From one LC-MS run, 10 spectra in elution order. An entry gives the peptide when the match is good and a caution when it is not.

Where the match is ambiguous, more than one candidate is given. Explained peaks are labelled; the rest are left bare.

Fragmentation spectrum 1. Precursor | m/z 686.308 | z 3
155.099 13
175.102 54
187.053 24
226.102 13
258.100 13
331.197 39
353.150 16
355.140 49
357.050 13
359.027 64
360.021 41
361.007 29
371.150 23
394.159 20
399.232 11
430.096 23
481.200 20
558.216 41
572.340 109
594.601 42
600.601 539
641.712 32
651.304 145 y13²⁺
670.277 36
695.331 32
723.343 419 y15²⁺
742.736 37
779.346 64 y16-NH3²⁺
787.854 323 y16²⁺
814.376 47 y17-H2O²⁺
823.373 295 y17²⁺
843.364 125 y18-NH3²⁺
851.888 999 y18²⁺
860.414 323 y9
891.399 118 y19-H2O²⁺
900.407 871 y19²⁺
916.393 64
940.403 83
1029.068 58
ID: EGAPGAEGSP[+15.9949]GRDGSP[+15.9949]GAKGDR
Certainty: 35%
Precursor neutral mass: 2055.902 Da

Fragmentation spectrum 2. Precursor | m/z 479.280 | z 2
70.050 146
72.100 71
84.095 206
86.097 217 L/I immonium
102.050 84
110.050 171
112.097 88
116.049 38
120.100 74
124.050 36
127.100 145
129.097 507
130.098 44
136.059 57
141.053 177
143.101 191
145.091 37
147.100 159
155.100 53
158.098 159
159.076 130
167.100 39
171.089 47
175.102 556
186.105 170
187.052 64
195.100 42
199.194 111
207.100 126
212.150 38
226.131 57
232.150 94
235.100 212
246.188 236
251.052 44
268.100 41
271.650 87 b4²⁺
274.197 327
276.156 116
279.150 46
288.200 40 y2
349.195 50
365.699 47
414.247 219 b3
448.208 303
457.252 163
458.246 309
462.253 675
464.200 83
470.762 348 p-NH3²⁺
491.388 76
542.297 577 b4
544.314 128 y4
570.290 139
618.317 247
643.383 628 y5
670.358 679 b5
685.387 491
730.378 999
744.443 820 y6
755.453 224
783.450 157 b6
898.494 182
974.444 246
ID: [+57.0215]-RTVQQLR
Certainty: 80%
Precursor neutral mass: 956.545 Da

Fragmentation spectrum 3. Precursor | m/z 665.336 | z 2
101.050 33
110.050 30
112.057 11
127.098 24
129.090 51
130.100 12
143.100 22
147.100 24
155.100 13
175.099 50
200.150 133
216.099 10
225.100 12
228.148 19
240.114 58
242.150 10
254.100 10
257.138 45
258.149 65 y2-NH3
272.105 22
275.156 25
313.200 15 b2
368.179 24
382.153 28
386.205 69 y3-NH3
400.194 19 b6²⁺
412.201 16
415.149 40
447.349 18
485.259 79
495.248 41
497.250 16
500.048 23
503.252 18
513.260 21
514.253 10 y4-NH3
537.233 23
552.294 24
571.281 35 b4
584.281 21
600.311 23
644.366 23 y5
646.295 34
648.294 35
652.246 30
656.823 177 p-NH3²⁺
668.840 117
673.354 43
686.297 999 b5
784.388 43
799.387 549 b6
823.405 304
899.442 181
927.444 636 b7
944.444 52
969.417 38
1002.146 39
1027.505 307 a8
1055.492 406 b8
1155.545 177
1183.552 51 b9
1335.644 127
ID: [+57.0215]-RVEEDIQQQK
Certainty: 55%
Precursor neutral mass: 1328.657 Da

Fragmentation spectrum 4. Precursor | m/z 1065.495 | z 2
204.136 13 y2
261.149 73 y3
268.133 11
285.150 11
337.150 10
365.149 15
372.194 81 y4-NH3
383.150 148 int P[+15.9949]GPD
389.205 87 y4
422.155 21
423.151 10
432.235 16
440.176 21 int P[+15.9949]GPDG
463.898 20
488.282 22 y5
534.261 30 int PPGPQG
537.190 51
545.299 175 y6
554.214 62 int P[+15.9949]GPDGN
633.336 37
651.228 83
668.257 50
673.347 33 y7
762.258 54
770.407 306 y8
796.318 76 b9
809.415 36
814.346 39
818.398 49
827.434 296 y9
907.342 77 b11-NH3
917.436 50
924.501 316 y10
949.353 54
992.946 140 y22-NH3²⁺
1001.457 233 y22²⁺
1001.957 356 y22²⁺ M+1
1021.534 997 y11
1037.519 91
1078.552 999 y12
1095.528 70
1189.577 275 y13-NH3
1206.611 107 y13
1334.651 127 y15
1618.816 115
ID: GAP[+15.9949]GPDGNNGAQGPPGPQGVQGGK
Certainty: 35%
Precursor neutral mass: 2128.975 Da

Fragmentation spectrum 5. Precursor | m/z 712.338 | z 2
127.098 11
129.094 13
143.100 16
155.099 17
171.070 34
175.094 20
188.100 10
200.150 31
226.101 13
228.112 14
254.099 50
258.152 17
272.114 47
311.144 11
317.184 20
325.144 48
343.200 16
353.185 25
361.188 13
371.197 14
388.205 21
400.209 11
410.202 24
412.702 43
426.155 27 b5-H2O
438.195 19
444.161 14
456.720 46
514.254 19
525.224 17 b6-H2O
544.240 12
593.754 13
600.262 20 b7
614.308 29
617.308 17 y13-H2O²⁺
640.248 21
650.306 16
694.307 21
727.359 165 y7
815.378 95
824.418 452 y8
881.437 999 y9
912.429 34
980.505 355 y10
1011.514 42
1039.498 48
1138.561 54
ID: GDP[+15.9949]GTVGPP[+15.9949]GPVGER
Certainty: 40%
Precursor neutral mass: 1422.661 Da

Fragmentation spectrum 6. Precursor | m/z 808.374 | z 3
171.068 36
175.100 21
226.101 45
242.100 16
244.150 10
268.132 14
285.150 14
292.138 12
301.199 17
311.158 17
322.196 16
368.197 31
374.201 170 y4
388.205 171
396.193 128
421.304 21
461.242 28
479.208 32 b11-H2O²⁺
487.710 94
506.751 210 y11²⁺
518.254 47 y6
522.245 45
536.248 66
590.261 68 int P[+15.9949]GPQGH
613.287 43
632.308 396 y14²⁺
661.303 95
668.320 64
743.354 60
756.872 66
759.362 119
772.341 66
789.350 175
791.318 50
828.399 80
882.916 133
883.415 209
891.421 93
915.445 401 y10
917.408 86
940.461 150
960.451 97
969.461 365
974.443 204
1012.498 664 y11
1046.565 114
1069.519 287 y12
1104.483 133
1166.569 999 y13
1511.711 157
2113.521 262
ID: GEP[+15.9949]GPQGHAGAQGPPGPP[+15.9949]GINGSP[+15.9949]GGK
Certainty: 30%
Precursor neutral mass: 2422.100 Da

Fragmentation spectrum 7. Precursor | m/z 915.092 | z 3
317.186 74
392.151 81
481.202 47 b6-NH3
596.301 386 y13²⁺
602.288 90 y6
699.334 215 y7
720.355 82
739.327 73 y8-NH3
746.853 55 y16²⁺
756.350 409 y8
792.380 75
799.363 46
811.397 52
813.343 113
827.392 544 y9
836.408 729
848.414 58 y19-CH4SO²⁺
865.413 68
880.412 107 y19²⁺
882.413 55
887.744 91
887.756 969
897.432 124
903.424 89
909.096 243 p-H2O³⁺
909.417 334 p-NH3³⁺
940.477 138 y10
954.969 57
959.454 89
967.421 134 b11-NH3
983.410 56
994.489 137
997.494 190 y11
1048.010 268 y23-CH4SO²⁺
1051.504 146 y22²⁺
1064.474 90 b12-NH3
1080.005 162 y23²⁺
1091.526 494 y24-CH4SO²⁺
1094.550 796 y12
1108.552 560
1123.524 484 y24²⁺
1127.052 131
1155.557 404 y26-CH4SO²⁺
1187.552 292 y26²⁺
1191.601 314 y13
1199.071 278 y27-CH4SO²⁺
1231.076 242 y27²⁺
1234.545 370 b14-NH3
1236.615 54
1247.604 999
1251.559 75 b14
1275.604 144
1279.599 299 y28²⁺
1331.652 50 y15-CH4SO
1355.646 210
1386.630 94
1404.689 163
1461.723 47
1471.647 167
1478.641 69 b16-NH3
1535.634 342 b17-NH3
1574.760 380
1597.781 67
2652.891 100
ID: QGPSGASGERGPP[+15.9949]GPM[+15.9949]GPPGLAGPPGESGR
Certainty: 45%
Competing matches: QGPSGASGERGPP[+15.9949]GP[+15.9949]MGPPGLAGPPGESGR (confidence 30%)
Precursor neutral mass: 2742.254 Da

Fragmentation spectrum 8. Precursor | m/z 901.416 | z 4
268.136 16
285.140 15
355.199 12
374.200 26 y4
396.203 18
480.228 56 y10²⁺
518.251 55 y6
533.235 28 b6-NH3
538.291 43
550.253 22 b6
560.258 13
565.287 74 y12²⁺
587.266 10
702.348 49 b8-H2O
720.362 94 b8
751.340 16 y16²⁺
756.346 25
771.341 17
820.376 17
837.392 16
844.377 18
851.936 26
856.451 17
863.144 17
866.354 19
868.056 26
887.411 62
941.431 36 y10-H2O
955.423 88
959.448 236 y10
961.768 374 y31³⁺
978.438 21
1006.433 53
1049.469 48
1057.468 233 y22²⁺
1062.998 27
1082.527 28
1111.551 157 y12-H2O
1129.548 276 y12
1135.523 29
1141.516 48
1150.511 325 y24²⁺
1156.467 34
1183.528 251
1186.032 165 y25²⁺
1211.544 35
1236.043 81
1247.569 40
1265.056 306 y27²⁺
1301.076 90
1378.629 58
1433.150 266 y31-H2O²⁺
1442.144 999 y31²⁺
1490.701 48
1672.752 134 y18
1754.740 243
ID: GPP[+15.9949]GPQGLP[+15.9949]GLAGTAGEP[+15.9949]GRDGNP[+15.9949]GSDGLP[+15.9949]GRDGSP[+15.9949]GGK
Certainty: 35%
Precursor neutral mass: 3601.635 Da

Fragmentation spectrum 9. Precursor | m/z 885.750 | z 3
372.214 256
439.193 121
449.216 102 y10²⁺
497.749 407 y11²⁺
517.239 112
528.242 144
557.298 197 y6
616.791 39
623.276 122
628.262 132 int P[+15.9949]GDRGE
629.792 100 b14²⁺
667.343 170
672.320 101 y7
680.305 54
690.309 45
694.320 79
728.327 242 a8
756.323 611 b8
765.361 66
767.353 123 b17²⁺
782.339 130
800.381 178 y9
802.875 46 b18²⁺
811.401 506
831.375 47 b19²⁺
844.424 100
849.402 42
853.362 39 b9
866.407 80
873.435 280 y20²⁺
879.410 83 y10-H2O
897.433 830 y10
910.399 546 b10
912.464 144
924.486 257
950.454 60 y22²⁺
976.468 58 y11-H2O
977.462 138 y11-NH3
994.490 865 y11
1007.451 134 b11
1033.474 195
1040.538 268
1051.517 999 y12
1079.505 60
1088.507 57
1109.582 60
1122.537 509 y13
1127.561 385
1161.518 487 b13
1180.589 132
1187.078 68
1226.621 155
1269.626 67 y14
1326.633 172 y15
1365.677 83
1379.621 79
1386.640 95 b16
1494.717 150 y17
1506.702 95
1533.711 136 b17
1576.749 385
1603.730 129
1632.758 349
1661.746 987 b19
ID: GAP[+15.9949]GDRGEPGPPGPAGFAGPPGADGQPGAK
Certainty: 35%
Precursor neutral mass: 2654.228 Da

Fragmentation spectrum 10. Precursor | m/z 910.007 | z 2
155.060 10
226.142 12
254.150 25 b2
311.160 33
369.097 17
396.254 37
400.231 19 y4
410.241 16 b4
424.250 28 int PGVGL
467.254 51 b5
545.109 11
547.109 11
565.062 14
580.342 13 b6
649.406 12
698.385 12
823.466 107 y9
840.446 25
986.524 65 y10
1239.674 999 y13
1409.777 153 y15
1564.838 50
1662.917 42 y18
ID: [+57.0215]-VPGVGLPGVYPGGVLPGAR
Certainty: 40%
Precursor neutral mass: 1817.999 Da

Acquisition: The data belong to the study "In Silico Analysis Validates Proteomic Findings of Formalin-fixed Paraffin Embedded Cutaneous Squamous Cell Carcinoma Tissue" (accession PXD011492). In terms of species, the sample is from Homo sapiens. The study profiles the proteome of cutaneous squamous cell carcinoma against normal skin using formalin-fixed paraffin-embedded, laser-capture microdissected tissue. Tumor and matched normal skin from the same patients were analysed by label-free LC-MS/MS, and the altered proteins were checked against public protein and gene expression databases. Sample details: material: skin tissue, formalin-fixed paraffin-embedded, laser-capture microdissected; clinical group: normal skin. The sample was digested using trypsin. Instrument of acquisition: LTQ Orbitrap.